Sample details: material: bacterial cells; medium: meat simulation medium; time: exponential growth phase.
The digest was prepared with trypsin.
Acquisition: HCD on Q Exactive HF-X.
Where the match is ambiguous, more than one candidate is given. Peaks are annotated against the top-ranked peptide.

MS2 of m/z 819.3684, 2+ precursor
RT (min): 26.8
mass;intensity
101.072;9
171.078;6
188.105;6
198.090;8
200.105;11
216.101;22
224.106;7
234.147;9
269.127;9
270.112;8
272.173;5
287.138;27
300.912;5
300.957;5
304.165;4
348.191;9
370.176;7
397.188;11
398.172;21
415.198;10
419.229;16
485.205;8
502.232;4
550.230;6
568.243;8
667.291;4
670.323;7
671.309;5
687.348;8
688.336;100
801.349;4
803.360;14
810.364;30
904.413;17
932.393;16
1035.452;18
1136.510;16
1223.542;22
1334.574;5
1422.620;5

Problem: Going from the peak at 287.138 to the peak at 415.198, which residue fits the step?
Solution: They sit 128.060 apart, and that matches glutamine (Q) (residue mass 128.059).

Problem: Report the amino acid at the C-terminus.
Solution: K, lysine.

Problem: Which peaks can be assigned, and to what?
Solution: a1 = 101.07 | a2 = 188.11 | b2-H2O = 198.09 | int AQ = 200.11 | b2 = 216.10 | y2 = 234.15 | b3-H2O = 269.13 | b3-NH3 = 270.11 | b3 = 287.14 | y3 = 348.19 | b4-H2O = 397.19 | b4-NH3 = 398.17 | b4 = 415.20 | y4 = 419.23 | b5-NH3 = 485.21 | b5 = 502.23 | y13-H2O^2 = 667.29 | y7-H2O = 670.32 | y7-NH3 = 671.31 | y7 = 688.34 | y8 = 803.36 | p-H2O^2 = 810.36 | y9 = 904.41 | b9-H2O = 932.39 | y10 = 1035.45 | y11 = 1136.51 | y12 = 1223.54 | y13-NH3 = 1334.57 | y14 = 1422.62

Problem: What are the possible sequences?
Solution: QSAQSTMTDPGN(deam)ANSK 0.98

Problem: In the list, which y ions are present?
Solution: y2, y3, y4, y7, y8, y9, y10, y11, y12 and y14.